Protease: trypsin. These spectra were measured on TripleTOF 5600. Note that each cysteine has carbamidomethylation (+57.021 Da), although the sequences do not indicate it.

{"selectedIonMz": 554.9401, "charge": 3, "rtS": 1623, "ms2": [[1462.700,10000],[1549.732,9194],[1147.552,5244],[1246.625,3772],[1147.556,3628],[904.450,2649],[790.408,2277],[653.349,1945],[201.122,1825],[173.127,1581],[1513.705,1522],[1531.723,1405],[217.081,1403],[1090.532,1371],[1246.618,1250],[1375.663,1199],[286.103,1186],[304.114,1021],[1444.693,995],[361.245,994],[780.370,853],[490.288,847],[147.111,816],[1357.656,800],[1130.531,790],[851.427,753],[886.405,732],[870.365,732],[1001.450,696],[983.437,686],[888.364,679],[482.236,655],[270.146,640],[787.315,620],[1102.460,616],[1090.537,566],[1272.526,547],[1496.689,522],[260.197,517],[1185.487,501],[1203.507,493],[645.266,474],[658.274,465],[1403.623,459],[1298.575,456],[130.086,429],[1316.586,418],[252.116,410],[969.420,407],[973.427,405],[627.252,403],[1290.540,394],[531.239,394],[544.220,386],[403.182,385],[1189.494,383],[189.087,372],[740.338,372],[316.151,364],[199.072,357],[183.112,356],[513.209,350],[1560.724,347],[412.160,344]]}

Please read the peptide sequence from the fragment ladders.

The uncharged mass of the precursor at m/z 554.9401 (3+) is 1661.798 Da.

y series (read from the C-terminus; start 19.018, water plus a proton):
y1 147.111: +128.093 = K
y2 260.197: +113.086 = L/I
y3 361.245: +101.048 = T
y4 490.288: +129.043 = E
y5 653.349: +163.061 = Y
y6 790.408: +137.059 = H
y7 904.450: +114.042 = N
y8 1090.532: +186.082 = W
y9 1147.552: +57.020 = G
y10 1246.625: +99.073 = V
y11 1375.663: +129.038 = E
y12 1462.700: +87.037 = S
y13 1549.732: +87.032 = S
The gap from the last y ion to the whole peptide (MH+) is 113.07, which corresponds to L/I

Stepping through the b ions from the N-terminus, beginning from a proton (1.007):
b2 201.122: +200.115 = a mass that would fit L/I + S, or T + V
b 1403.623: +1202.501 = residues left unassigned
What is left from the last b ion to MH+ less water: 241.17 = a mass that would fit K + L/I

Matched to LSSEVGWNHYETIK, 1661.805 Da calc. These steps cannot tell L from I.

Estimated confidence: very high, 99%
Annotation: 130.086 [y1-NH3+], 147.111 [y1+], 173.127 [a2+], 183.112 [b2-H2O+], 189.087 [int SE-CO], 199.072 [int SE-H2O], 201.122 [b2+], 217.081 [int SE], 260.197 [y2+], 270.146 [b3-H2O+], 286.103 [int SSE-H2O], 304.114 [int SSE], 316.151 [int SEV], 361.245 [y3+], 403.182 [int SSEV], 490.288 [y4+], 653.349 [y5+], 790.408 [y6+], 904.450 [y7+], 1090.532 [y8+], 1130.531 [y9-NH3+], 1147.552 [y9+], 1246.625 [y10+], 1357.656 [y11-H2O+], 1375.663 [y11+], 1403.623 [b12+], 1444.693 [y12-H2O+], 1462.700 [y12+], 1531.723 [y13-H2O+], 1549.732 [y13+]